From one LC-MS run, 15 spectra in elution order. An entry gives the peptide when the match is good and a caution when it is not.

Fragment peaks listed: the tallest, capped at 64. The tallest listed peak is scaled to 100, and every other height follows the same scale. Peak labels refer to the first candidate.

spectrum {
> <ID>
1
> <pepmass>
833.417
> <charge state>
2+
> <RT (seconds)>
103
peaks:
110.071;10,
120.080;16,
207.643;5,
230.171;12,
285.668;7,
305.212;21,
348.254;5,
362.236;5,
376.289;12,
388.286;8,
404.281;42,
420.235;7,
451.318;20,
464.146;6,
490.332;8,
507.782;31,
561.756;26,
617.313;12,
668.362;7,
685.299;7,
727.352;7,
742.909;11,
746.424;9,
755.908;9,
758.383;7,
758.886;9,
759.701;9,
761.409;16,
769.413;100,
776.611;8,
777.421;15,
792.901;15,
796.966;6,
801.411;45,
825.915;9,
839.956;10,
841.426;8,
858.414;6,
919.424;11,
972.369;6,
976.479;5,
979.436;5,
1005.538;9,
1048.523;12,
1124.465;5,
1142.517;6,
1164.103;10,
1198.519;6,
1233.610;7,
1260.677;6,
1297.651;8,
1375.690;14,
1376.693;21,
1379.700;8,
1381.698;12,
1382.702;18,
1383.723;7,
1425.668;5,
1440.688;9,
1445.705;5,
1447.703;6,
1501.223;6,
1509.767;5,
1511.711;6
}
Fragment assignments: 305.212 (whole tag) | 376.289 (a1+) | 404.281 (b1+) | 451.318 (y1+) | 490.332 (a2+) | 758.383 (y3+) | 761.409 (b4+) | 801.411 (precursor-CH4SO++) | 841.426 (y4-CH4SO+)
Best candidate: [+304.2071]-VNQDM[+15.9949]C[+57.0215]M[+15.9949]K[+304.2071]
Posterior probability: 90%

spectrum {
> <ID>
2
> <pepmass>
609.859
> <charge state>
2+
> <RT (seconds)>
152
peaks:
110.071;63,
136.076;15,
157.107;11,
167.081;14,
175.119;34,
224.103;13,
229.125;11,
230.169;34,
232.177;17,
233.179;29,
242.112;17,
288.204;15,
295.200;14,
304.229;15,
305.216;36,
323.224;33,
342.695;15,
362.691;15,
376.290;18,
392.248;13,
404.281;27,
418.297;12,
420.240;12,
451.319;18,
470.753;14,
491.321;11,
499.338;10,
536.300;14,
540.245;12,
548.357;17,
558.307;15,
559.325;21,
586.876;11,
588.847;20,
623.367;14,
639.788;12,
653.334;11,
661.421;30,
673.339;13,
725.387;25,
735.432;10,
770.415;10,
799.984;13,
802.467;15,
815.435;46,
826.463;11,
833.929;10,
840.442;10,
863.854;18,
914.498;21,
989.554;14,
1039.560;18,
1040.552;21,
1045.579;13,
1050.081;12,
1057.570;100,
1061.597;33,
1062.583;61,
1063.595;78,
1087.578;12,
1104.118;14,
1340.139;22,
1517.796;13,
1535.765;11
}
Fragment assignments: 157.107 (y1-H2O+) | 175.119 (y1+) | 229.125 (y2-NH3+) | 305.216 (whole tag) | 376.290 (a1+) | 404.281 (b1+) | 491.321 (b2+) | 558.307 (y6+) | 661.421 (b4+) | 815.435 (y9+)
Best candidate: [+304.2071]-VSGIGPSAAR
Posterior probability: 90%

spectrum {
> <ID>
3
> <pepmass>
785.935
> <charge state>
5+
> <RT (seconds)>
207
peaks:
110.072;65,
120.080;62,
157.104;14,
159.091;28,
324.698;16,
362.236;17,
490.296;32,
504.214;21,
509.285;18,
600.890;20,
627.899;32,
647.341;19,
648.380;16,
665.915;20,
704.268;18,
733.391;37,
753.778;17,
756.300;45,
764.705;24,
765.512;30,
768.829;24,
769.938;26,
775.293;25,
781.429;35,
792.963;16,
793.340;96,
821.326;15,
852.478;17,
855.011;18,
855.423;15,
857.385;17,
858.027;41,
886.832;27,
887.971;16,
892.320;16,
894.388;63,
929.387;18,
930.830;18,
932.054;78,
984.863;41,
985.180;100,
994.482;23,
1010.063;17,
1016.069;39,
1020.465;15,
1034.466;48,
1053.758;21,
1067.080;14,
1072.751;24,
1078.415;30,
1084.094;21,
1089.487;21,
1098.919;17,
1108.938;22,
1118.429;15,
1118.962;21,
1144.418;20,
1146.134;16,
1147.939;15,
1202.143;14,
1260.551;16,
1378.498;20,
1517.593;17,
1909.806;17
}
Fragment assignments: 110.072 (imm. H) | 120.080 (imm. F) | 159.091 (imm. W) | 362.236 (b1+) | 490.296 (b2+) | 648.380 (a3+) | 733.391 (b4+) | 793.340 (y7+) | 894.388 (y8+) | 932.054 (b21+++) | 1016.069 (y26+++) | 1034.466 (b15++) | 1084.094 (y28+++) | 1146.134 (y29+++) | 1260.551 (b19++) | 1517.593 (y13-H2O+)
Best candidate: [+304.2071]-GQWGFPSC[+57.0215]RPC[+57.0215]VC[+57.0215]NGHADEC[+57.0215]NTHTGAC[+57.0215]LGC[+57.0215]R
Posterior probability: 90%

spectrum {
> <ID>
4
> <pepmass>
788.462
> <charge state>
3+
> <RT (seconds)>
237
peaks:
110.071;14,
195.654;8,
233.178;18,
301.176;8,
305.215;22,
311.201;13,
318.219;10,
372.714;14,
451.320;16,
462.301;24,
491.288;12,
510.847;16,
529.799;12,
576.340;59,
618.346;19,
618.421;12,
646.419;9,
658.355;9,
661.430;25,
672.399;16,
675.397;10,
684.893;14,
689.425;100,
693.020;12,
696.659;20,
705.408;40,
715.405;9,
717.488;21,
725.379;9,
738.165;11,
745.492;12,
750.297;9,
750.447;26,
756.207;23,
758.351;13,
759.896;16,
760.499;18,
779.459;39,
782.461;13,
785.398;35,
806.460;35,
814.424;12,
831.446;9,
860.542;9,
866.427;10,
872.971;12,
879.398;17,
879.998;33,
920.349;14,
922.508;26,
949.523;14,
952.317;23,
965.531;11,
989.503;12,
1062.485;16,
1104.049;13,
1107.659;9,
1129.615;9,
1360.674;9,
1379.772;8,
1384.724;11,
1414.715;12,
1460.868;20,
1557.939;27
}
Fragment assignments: 110.071 (imm. H) | 305.215 (whole tag) | 451.320 (y1+) | 491.288 (b2+) | 510.847 (y3++) | 705.408 (b4+) | 779.459 (y8++) | 782.461 (precursor-H2O+++) | 806.460 (b5+) | 1129.615 (b8+) | 1460.868 (y7+) | 1557.939 (y8+)
Best candidate: [+304.2071]-ADTLTPPEVDHK[+304.2071]K[+304.2071]
Posterior probability: 99%

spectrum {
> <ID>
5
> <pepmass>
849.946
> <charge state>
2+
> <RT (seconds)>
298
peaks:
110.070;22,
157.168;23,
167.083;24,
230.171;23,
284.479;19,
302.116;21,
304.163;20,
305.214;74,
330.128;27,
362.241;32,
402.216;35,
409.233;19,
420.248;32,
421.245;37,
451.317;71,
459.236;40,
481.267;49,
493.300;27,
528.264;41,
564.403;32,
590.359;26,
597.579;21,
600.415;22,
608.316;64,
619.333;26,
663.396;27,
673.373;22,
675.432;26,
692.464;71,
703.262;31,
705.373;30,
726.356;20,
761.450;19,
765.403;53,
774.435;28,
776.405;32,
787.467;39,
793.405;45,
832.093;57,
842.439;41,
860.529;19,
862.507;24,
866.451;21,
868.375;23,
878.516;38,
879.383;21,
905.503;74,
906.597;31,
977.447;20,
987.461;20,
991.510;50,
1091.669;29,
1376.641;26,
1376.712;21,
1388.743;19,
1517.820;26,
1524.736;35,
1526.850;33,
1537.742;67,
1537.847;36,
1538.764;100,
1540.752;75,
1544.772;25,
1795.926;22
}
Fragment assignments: 305.214 (whole tag) | 362.241 (b1+) | 402.216 (y3-NH3+) | 459.236 (y4-NH3+) | 590.359 (a3+) | 705.373 (b4+) | 776.405 (y8+)
Best candidate: [+304.2071]-GQQSAFAGATGPFR
Posterior probability: 60%
Lower-ranked matches: something unlisted, probability 40%

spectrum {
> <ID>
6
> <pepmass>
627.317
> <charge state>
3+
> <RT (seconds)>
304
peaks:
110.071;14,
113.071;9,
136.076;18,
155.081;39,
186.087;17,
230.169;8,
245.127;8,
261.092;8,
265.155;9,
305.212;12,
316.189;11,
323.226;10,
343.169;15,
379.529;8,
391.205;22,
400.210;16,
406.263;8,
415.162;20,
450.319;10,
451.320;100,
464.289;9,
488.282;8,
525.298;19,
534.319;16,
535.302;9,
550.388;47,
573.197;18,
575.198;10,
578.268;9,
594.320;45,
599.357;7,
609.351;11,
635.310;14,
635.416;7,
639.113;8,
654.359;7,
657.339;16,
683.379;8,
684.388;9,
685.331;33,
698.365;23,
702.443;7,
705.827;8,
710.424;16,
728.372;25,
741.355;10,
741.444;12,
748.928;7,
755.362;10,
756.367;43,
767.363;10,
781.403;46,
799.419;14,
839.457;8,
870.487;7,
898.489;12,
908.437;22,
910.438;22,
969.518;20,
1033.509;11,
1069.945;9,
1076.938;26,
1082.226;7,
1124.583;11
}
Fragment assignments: 136.076 (imm. Y) | 305.212 (whole tag) | 415.162 (int(PGME)) | 451.320 (y1+) | 525.298 (b2+) | 550.388 (y2+) | 575.198 (int(PGMEC[+57.0215])) | 657.339 (a3+) | 685.331 (b3+) | 710.424 (y3+) | 728.372 (a4+) | 756.367 (b4+) | 839.457 (y4+) | 910.438 (b6+) | 1124.583 (y7+)
Best candidate: [+304.2071]-GYC[+57.0215]APGMEC[+57.0215]VK[+304.2071]
Posterior probability: 99%

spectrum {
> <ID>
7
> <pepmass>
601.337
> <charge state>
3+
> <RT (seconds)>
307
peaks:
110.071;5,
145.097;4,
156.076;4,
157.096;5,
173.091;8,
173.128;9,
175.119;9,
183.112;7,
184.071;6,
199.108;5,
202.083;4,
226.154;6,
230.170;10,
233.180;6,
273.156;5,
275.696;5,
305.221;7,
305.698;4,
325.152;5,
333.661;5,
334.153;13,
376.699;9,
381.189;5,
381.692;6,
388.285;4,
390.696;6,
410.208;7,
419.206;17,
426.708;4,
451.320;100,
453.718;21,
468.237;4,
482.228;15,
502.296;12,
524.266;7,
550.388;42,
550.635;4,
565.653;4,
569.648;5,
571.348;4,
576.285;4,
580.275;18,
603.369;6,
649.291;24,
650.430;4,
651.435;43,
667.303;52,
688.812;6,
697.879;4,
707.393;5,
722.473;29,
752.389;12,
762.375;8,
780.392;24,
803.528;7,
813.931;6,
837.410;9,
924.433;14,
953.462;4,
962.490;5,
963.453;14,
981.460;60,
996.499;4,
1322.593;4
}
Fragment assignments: 145.097 (int(AT-CO)) | 157.096 (int(GV)) | 173.091 (int(AT)) | 184.071 (int(GSG-H2O)) | 202.083 (int(GSG)) | 275.696 (y2++) | 451.320 (y1+) | 550.388 (y2+) | 580.275 (b2+) | 649.291 (b3-H2O+) | 651.435 (y3+) | 667.303 (b3+) | 722.473 (y4+) | 752.389 (a4+) | 762.375 (b4-H2O+) | 780.392 (b4+) | 803.528 (y5-H2O+) | 837.410 (b5+) | 924.433 (b6+) | 953.462 (a7+) | 963.453 (b7-H2O+) | 981.460 (b7+)
Best candidate: [+304.2071]-C[+57.0215]DSLGSGVATVK[+304.2071]
Posterior probability: 99%

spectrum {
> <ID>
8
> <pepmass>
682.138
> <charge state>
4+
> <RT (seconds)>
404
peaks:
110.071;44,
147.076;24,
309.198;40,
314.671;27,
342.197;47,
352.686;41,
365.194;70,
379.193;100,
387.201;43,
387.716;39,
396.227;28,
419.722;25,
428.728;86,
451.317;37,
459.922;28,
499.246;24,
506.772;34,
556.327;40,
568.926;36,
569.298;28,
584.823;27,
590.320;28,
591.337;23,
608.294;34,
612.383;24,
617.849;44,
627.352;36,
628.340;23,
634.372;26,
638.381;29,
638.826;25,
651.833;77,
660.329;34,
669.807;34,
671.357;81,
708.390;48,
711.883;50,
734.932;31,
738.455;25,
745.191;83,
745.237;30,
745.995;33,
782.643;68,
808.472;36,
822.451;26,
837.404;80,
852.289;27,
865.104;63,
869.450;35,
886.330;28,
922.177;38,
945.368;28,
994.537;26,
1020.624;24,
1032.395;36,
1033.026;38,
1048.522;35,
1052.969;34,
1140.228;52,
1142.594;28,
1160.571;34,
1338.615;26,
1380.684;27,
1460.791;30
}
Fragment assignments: 110.071 (imm. H) | 314.671 (b3++) | 379.193 (b4++) | 419.722 (b5-H2O++) | 428.728 (b5++) | 451.317 (y1+) | 506.772 (b7++) | 628.340 (b3+) | 634.372 (y6++) | 671.357 (b10-H2O++) | 994.537 (b7-H2O+)
Best candidate: [+304.2071]-EGHEVVGVFTVPDK[+304.2071]DGK[+304.2071]
Posterior probability: 90%

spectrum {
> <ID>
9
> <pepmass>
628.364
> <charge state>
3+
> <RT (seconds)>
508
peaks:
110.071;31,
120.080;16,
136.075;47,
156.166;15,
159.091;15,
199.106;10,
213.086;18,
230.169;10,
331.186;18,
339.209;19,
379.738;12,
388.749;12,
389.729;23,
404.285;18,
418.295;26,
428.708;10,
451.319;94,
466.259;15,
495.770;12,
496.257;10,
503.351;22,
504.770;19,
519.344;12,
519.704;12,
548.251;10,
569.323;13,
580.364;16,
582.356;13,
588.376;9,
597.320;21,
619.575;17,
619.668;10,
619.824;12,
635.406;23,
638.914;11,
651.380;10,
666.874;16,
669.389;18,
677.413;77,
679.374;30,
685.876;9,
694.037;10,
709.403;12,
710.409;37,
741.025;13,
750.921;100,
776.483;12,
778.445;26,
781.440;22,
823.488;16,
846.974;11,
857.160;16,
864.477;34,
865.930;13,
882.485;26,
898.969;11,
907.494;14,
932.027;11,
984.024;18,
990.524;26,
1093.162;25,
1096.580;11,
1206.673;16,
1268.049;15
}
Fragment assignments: 339.209 (y3++) | 379.738 (y4-H2O++) | 388.749 (y4++) | 418.295 (b1+) | 451.319 (y1+) | 519.344 (b2+) | 580.364 (y2+) | 651.380 (a3+) | 677.413 (y3+) | 679.374 (b3+) | 776.483 (y4+) | 778.445 (b4+) | 907.494 (b5+) | 990.524 (b6-H2O+) | 1206.673 (b8+)
Best candidate: [+304.2071]-ITC[+57.0215]VETVVPEK[+304.2071]
Posterior probability: 99%

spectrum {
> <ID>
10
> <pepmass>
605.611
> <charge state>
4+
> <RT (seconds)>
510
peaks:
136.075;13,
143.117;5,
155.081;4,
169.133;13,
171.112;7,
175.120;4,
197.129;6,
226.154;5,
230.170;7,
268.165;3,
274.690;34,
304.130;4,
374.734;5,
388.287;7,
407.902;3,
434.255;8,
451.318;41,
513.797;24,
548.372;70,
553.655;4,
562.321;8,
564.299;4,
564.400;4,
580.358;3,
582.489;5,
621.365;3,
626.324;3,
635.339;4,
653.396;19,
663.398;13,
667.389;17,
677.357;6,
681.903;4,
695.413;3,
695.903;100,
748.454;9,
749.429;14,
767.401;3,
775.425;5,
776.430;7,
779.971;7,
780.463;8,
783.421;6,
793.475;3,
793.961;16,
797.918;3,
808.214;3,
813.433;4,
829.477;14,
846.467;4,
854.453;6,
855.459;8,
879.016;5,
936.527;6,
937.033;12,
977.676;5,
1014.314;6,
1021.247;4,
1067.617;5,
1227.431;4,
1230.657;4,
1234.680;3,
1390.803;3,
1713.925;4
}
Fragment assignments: 143.117 (int(LG-CO)) | 155.081 (int(GP)) | 169.133 (int(PV-CO)) | 171.112 (int(LG)) | 197.129 (int(PV)) | 268.165 (int(PLG)) | 274.690 (y2++) | 434.255 (b1+) | 451.318 (y1+) | 513.797 (b6++) | 548.372 (y2+) | 562.321 (b7++) | 663.398 (y3+) | 667.389 (b9++) | 695.903 (b10++) | 793.475 (y13-H2O++) | 793.961 (b12++) | 829.477 (b13++) | 879.016 (b14++) | 936.527 (b15++) | 937.033 (b15++ isotope) | 1390.803 (b10+)
Best candidate: [+304.2071]-EPERPLPPLGPVAVDPK[+304.2071]
Posterior probability: 99%

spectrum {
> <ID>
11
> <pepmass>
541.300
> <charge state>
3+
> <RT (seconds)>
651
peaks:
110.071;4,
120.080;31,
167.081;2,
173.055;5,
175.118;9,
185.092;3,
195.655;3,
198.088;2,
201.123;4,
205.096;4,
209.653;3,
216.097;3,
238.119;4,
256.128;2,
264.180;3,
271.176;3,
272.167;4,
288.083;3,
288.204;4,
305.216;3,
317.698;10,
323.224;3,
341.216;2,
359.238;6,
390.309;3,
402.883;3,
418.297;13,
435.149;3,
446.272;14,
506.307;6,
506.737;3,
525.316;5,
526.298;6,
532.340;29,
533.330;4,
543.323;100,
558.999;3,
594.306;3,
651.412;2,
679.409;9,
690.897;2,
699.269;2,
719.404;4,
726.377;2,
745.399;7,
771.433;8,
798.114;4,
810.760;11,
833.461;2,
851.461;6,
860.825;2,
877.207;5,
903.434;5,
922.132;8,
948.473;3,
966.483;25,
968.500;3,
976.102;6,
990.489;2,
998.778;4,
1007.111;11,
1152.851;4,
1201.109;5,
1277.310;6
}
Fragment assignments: 120.080 (imm. F) | 167.081 (int(PS-H2O)) | 173.055 (int(GD)) | 175.118 (y1+) | 185.092 (int(PS)) | 205.096 (int(FG)) | 238.119 (int(PSA-H2O)) | 256.128 (int(PSA)) | 271.176 (y2-NH3+) | 272.167 (y5++) | 288.083 (int(GDD)) | 288.204 (y2+) | 305.216 (whole tag) | 359.238 (y3+) | 418.297 (b1+) | 435.149 (int(FGDD)) | 446.272 (y4+) | 525.316 (y5-H2O+) | 526.298 (y5-NH3+) | 532.340 (b2+) | 543.323 (y5+) | 651.412 (a3+) | 679.409 (b3+) | 719.404 (b4-NH3+) | 771.433 (y7+) | 851.461 (b5+) | 948.473 (b6-H2O+) | 966.483 (b6+)
Best candidate: [+304.2071]-LNFGDDIPSALR
Posterior probability: 99%

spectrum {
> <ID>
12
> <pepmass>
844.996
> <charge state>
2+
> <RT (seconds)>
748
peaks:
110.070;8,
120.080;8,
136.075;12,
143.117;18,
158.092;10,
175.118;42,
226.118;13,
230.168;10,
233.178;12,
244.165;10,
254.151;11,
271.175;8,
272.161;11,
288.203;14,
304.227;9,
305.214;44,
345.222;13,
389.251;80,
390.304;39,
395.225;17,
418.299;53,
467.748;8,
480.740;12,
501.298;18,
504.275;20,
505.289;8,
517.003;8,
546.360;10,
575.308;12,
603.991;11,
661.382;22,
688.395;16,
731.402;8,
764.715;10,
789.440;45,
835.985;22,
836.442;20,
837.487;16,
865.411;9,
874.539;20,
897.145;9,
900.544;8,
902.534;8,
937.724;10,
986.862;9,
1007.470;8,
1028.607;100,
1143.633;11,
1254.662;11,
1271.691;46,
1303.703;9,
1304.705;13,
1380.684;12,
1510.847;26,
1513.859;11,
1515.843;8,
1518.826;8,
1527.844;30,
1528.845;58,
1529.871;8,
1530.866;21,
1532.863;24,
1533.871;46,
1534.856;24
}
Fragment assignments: 158.092 (y1-NH3+) | 175.118 (y1+) | 271.175 (y2-NH3+) | 288.203 (y2+) | 305.214 (whole tag) | 389.251 (y3+) | 390.304 (a1+) | 418.299 (b1+) | 504.275 (y4+) | 546.360 (b2+) | 575.308 (y5+) | 661.382 (b3+) | 688.395 (y6+) | 789.440 (b5+) | 835.985 (precursor-H2O++) | 900.544 (y8+) | 902.534 (b6+) | 1028.607 (y10+) | 1143.633 (y11+) | 1254.662 (y12-NH3+) | 1271.691 (y12+)
Best candidate: [+304.2071]-IQDAGLVLADTLR
Posterior probability: 99%

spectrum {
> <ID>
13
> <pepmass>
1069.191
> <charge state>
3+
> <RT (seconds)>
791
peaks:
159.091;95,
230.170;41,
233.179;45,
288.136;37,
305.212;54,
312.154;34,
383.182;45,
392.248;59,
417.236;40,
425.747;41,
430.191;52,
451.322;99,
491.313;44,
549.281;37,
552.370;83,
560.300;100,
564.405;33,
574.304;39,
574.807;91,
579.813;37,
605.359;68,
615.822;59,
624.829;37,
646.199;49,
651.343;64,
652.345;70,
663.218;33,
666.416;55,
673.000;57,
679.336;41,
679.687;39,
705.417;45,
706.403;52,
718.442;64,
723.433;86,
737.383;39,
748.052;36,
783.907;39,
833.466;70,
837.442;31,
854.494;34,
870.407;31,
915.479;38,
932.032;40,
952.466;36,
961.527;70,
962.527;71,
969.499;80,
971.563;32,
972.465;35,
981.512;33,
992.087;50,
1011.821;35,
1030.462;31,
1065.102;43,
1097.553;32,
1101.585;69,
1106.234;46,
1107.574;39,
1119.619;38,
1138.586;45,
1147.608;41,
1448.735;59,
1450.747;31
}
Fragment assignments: 159.091 (imm. W) | 305.212 (whole tag) | 392.248 (b1+) | 430.191 (int(TAEQ)) | 451.322 (y1+) | 491.313 (b2+) | 549.281 (y7++) | 552.370 (y2+) | 605.359 (b3+) | 666.416 (y3+) | 705.417 (y4-H2O+) | 706.403 (y4-NH3+) | 718.442 (b4+) | 723.433 (y4+) | 833.466 (b5+) | 837.442 (y5-NH3+) | 870.407 (y12-H2O++) | 952.466 (y6-NH3+) | 961.527 (b6+) | 962.527 (b6+ isotope) | 969.499 (y6+) | 1097.553 (y7+) | 1119.619 (a7+) | 1147.608 (b7+) | 1448.735 (b10+)
Best candidate: [+304.2071]-SVNLDQWTAEQIQC[+57.0215]MQDMGNTK[+304.2071]
Posterior probability: 99%

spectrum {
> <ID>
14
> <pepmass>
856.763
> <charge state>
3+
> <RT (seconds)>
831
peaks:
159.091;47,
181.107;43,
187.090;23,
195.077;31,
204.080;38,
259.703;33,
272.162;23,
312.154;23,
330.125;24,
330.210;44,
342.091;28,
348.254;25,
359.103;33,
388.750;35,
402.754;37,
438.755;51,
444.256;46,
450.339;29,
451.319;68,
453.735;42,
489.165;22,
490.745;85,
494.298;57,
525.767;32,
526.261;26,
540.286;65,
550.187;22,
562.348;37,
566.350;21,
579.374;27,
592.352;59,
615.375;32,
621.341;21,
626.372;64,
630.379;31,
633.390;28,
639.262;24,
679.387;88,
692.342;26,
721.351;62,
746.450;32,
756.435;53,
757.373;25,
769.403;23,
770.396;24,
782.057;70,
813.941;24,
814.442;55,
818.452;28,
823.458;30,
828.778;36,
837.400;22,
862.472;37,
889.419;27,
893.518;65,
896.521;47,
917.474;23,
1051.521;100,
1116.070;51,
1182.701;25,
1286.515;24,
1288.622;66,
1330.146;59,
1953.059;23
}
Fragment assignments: 159.091 (imm. W) | 451.319 (y1+) | 566.350 (y2+) | 615.375 (b3-CH4SO+) | 679.387 (b3+) | 1051.521 (b6+)
Best candidate: [+304.2071]-M[+15.9949]QVWDAC[+57.0215]SEALIMFDK[+304.2071]
Posterior probability: 90%

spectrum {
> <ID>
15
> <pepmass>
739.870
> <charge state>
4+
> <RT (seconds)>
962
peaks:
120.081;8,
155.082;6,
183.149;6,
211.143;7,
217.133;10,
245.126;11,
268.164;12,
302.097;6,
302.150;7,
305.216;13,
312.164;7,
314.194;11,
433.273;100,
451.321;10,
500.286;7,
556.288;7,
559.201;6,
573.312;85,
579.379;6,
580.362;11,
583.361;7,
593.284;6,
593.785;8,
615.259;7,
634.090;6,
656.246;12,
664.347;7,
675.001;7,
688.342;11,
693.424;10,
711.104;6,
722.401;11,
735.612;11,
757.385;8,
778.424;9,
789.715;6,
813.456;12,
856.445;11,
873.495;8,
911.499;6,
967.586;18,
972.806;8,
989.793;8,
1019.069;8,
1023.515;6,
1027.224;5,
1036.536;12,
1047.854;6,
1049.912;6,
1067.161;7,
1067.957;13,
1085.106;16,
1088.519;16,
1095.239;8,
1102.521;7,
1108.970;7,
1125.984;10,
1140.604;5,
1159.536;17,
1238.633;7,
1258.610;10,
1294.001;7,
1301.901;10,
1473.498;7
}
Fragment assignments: 120.081 (imm. F) | 268.164 (int(PLG)) | 302.097 (int(GED)) | 302.150 (int(GPF)) | 305.216 (whole tag) | 312.164 (y3-NH3+) | 433.273 (b1+) | 500.286 (int(PFVVG)) | 556.288 (y5-NH3+) | 573.312 (y5+) | 656.246 (int(PPWC[+57.0215]D)) | 688.342 (y6+) | 735.612 (precursor-NH3++++) | 813.456 (b4+) | 1088.519 (b6+) | 1102.521 (y10+) | 1159.536 (y11+) | 1258.610 (y12+)
Best candidate: [+304.2071]-QPPWC[+57.0215]DPLGPFVVGGEDLDPFGPR
Posterior probability: 90%

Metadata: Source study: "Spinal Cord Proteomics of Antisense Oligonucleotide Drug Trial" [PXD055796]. In terms of species, the sample is from Homo sapiens. Proteins were cut into peptides with trypsin. Spectra were acquired by HCD fragmentation; the instrument was Orbitrap Astral.